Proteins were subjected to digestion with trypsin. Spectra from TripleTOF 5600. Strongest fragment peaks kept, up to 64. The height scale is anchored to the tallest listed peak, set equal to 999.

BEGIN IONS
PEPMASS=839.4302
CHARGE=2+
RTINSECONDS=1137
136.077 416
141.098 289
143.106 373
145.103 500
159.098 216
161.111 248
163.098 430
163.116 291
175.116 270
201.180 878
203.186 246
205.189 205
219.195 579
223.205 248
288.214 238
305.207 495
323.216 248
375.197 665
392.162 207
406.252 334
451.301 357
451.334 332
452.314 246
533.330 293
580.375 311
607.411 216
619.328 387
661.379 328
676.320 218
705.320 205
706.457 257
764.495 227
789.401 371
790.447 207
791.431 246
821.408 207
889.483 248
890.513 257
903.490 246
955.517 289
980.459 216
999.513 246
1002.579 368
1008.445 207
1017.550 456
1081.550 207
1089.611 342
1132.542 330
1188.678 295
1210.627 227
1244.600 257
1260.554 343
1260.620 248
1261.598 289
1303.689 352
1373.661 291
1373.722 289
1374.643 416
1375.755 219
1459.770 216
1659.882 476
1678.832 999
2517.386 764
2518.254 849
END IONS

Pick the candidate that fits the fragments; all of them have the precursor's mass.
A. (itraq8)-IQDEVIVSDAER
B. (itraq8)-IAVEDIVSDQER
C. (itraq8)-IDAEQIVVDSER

(A)
In terms of matched b and y ions, the counts are 13 for A, 2 for B and 3 for C.

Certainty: 99%
Fragment assignments:
y1+: 175.116
y3+: 375.197
y6+: 676.320
y7+: 789.401
y9+: 1017.550
y10+: 1132.542
y11+: 1260.620
b3+: 661.379
b4+: 790.447
b5+: 889.483
b6+: 1002.579
b8+: 1188.678
b9+: 1303.689
y9-H2O+: 999.513
cleaved tag: 305.207